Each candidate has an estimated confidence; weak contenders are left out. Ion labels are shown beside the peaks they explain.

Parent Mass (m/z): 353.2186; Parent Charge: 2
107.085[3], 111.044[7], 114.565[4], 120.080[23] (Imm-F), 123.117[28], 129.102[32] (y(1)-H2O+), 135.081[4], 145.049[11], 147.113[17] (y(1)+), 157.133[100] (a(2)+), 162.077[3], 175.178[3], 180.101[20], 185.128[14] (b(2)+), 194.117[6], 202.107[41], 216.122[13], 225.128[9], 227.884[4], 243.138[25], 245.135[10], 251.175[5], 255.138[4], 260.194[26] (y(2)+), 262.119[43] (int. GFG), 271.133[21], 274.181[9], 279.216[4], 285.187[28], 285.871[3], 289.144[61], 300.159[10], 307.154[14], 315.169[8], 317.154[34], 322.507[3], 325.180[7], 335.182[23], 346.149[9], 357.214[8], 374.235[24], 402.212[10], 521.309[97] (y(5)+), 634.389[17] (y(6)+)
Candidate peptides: {"AIGFGIK": "85%", "none of these": "15%"}
PTMs: none; Error: +0.8 ppm; Cleavages seen: 4 of 6

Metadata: The sample was digested using trypsin.